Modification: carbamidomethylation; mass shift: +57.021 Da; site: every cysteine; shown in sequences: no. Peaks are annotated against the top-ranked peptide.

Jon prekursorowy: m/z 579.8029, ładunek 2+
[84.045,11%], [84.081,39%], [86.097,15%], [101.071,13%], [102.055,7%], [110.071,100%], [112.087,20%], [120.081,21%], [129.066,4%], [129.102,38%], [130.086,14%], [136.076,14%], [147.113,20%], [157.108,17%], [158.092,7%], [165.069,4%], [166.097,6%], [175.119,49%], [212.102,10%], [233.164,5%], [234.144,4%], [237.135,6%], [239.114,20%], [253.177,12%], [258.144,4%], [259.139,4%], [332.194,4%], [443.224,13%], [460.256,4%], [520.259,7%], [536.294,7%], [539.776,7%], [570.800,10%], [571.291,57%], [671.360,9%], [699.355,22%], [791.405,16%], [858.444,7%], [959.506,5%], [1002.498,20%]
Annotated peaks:
112.087  Imm-R-NH3
136.076  Imm-Y
157.108  y1-H2O
158.092  y1-NH3
175.119  y1
237.135  b2-NH3
259.139  y2-NH3
443.224  y4-NH3
460.256  y4
536.294  b5
570.800  parent-H2O++
571.291  parent-NH3++
671.360  a6
699.355  b6
791.405  y7
1002.498  y9
Call: RPNPAYPSTR
Conf.: secure
Runners-up: -
Molecular formula: C50H79N17O15; Theoretical neutral mass: 1157.5942 Da; Precursor error: -2.5 ppm; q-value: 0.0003; Precursor neutral mass: 1157.591 Da; Order not shown by the fragments: P2-N3, P4-A5, P7-T9

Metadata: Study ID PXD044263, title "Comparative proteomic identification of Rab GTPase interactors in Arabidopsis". Organism(s): Arabidopsis thaliana. Sample conditions: strain: Col-0; material: roots; treatment: naphthyl acetic acid; dose: 5 µM; time: 3 days after treatment (17 days growth); medium: 0.3x Murashige and Skoog, 1% sucrose, liquid; extract: anti-GFP co-immunoprecipitation of crosslinked microsomes. Digestion: trypsin. The peptides were measured on Q Exactive.